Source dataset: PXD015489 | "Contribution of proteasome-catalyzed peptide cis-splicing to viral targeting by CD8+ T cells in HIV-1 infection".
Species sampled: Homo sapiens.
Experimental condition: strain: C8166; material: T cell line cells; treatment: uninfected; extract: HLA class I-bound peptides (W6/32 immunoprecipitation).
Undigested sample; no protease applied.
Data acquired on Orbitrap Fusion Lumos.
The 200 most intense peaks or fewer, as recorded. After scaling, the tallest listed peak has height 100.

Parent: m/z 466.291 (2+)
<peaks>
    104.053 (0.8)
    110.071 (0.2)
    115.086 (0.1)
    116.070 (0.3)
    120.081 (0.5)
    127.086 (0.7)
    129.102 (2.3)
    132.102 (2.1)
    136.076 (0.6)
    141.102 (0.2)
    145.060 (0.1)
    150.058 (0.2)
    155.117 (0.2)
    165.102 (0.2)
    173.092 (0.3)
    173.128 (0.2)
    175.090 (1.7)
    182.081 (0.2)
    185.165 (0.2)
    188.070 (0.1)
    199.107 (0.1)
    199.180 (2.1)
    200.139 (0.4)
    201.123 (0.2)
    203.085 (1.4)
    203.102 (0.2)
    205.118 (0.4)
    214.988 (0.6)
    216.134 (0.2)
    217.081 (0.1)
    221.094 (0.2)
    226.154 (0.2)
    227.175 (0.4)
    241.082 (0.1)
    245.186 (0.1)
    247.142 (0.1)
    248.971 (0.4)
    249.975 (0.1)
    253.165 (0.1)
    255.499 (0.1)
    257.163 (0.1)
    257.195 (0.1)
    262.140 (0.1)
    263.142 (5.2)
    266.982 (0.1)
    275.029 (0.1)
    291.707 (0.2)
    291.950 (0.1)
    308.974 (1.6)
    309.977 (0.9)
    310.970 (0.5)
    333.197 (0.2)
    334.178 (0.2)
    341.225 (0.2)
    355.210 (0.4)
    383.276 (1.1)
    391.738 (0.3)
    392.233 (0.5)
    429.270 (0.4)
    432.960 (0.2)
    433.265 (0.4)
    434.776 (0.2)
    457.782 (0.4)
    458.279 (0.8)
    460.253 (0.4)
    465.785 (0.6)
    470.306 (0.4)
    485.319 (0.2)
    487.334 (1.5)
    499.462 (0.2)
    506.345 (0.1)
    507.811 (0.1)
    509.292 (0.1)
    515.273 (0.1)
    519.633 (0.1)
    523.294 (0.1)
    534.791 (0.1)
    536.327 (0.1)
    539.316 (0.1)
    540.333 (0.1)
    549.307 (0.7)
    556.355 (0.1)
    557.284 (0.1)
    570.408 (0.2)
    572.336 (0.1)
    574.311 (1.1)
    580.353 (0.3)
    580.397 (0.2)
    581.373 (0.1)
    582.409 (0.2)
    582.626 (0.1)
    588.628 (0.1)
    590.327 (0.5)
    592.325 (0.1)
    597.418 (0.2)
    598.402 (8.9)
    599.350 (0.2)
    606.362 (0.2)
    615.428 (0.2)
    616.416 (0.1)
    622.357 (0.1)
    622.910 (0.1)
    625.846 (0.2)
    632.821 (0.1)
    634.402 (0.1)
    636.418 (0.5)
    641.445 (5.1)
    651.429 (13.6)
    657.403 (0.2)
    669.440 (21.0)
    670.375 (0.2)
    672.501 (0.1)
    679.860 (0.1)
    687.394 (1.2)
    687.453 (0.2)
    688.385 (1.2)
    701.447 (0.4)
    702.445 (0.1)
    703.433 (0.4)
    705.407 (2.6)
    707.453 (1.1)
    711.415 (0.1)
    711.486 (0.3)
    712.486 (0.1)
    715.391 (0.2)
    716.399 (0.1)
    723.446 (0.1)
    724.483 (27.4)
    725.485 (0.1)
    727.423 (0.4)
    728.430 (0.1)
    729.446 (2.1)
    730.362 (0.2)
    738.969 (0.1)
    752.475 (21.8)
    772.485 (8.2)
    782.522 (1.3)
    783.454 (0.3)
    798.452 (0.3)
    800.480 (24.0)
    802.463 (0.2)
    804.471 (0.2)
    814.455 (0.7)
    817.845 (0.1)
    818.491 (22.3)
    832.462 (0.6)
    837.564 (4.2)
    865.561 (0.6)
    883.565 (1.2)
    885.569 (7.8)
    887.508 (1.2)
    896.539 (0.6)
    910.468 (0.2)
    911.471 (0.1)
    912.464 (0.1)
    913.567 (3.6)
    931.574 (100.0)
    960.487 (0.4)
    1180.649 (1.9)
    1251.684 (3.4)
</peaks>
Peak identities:
132.102	y1
263.142	y2
334.178	y3
549.307	y5
705.407	y6
818.491	y7
227.175	b2
383.276	b3
470.306	b4
598.402	b5
669.440	b6
800.480	b7
687.394	y6-H2O
688.385	y6-NH3
580.397	b5-H2O
581.373	b5-NH3
651.429	b6-H2O
783.454	b7-NH3
391.738	b7-H2O++
392.233	b7-NH3++
199.180	a2
570.408	a5
641.445	a6
772.485	a7
457.782	precursor-NH3++
931.574	precursor
485.319	int(LRSK)
104.053	immonium M
Candidates, best first: {"LLRSKAML": "99%"}
Elemental formula: C41H78N12O10S; Monoisotopic mass: 930.5685 Da; Matched intensity: 66%; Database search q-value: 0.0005; Protein: Microtubule-actin cross-linking factor 1, isoforms 1/2/3/4/5 (MACF1, Q9UPN3); Residues: 4947-4954; Organism: Homo sapiens; Order not fixed by the main ion series: none